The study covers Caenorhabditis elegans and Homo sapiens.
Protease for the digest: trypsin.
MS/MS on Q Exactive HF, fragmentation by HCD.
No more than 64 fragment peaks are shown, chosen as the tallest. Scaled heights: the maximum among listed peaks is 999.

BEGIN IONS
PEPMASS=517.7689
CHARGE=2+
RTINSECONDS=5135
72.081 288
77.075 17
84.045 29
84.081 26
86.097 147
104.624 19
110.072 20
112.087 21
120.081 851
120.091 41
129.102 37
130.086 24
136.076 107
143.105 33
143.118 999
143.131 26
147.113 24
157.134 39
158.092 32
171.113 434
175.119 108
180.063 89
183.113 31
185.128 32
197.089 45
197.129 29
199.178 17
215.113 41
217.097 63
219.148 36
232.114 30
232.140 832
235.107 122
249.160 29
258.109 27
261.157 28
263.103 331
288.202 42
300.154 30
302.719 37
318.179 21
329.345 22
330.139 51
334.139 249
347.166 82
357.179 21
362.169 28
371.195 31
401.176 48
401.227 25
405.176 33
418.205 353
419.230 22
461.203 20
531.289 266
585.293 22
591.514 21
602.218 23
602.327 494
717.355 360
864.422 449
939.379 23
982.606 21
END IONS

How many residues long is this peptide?
Residue count: 10.

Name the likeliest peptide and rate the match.
AVFDAIADGR
Reliability: almost certain

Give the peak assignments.
175.119 y(1)
232.140 y(2)
347.166 y(3)
418.205 y(4)
531.289 y(5)
602.327 y(6)
717.355 y(7)
864.422 y(8)
171.113 b(2)
318.179 b(3)
158.092 y(1)-NH3
215.113 y(2)-NH3
330.139 y(3)-NH3
401.176 y(4)-NH3
143.118 a(2)
157.134 AI-CO internal
185.128 AI internal
235.107 FD-CO internal
263.103 FD internal
300.154 DAI internal
334.139 FDA internal
357.179 IADG internal
362.169 VFD internal
371.195 DAIA internal
72.081 imm. V
86.097 imm. L/I
112.087 imm. R-NH3
120.081 imm. F

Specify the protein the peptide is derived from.
Probable isocitrate dehydrogenase [NAD] subunit alpha, mitochondrial (idha-1, Q93714, Caenorhabditis elegans), residues 322 to 331.

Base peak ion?
The identity of the m/z 143.118 peak is a(2): the first 2 residues (AV), charge 1+, minus CO.